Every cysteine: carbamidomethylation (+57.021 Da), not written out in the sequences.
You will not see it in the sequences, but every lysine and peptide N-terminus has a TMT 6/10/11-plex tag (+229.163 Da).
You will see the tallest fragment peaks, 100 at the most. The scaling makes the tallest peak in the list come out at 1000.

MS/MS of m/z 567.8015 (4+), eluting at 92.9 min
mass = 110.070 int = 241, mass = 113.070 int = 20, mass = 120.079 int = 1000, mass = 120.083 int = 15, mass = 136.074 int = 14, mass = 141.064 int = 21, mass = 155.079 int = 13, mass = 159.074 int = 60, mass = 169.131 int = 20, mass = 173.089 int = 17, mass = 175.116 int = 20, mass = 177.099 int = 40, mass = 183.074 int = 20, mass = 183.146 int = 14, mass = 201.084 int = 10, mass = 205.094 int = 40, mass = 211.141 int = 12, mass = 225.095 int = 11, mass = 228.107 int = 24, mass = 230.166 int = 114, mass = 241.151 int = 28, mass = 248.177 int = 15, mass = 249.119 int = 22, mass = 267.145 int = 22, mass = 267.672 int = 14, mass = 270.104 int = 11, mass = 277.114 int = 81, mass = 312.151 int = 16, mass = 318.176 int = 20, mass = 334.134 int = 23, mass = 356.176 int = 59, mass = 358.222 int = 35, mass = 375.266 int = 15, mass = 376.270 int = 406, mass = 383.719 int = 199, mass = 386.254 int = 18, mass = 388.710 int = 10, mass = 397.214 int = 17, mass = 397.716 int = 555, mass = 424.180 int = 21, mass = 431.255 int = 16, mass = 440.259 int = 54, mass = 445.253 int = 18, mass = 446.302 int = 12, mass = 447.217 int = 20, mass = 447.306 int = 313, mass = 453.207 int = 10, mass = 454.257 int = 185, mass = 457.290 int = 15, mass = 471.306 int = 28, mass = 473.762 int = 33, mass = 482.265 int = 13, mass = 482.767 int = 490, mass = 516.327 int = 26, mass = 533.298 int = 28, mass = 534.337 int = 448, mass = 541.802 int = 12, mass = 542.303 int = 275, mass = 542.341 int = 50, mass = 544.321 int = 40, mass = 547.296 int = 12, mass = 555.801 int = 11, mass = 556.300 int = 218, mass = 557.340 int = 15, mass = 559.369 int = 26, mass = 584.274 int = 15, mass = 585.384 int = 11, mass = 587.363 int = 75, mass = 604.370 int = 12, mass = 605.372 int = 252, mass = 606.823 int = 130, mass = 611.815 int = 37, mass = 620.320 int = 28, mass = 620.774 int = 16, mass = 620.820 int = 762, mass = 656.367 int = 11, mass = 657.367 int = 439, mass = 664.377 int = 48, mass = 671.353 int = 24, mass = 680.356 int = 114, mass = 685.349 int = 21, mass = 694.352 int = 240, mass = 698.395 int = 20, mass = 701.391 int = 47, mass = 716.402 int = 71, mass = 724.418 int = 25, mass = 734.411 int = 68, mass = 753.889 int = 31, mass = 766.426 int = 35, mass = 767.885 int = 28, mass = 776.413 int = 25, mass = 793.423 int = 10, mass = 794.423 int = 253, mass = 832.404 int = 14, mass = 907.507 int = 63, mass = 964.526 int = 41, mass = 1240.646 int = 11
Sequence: QLADHLGFEFFEASAK
Certainty: secure, 99%
Other possibilities: nothing close
Modified residues: only the fixed ones; Explained intensity: 81%; Species: Mus musculus; Neutral mass: 2267.177 Da; Residues the ladder does not order: none
Ions assigned: [(110.07, "Imm-H"), (120.08, "Imm-F"), (141.06, "internal AS-H2O"), (159.07, "internal AS"), (173.09, "internal EA-CO"), (177.10, "internal GF-CO"), (183.07, "internal EA-H2O"), (201.08, "internal EA"), (205.09, "internal GF"), (230.17, "whole tag"), (249.12, "internal FE-CO"), (267.67, "y3 2+"), (277.11, "internal FE"), (318.18, "internal LGF"), (334.13, "internal GFE"), (358.22, "b1"), (376.27, "y1"), (388.71, "b5-H2O 2+"), (397.72, "b5 2+"), (424.18, "internal FEF"), (445.25, "b6-H2O 2+"), (447.22, "internal LGFE"), (447.31, "y2"), (454.26, "b6 2+"), (471.31, "b2"), (473.76, "b7-H2O 2+"), (482.77, "b7 2+"), (516.33, "y3-H2O"), (534.34, "y3"), (542.34, "b3"), (547.30, "b8-H2O 2+"), (556.30, "b8 2+"), (587.36, "y4-H2O"), (605.37, "y4"), (611.82, "b9-H2O 2+"), (620.82, "b9 2+"), (657.37, "b4"), (685.35, "b10-H2O 2+"), (694.35, "b10 2+"), (716.40, "y5-H2O"), (734.41, "y5"), (766.43, "a5"), (767.89, "b11 2+"), (776.41, "b5-H2O"), (794.42, "b5"), (832.40, "b12 2+"), (907.51, "b6"), (964.53, "b7")]

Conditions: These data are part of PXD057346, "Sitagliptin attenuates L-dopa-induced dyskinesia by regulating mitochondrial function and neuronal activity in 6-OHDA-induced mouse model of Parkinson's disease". The analysed material came from Mus musculus. Striatal proteins digested on S-Trap with trypsin/LysC, TMT 11-plex labelled, pooled, high-pH reversed-phase fractionated into 24 fractions; nanoLC on C18 with Orbitrap Exploris 240 plus FAIMS Pro (CV -45/-60), HCD MS/MS. Recorded for this sample: run type: fraction series; material: striatum; mixed conditions: vehicle + L-dopa and sitagliptin + L-dopa; fraction: fraction 07. The protease here was trypsin. MS2 spectra: HCD, acquired on Orbitrap Exploris 240.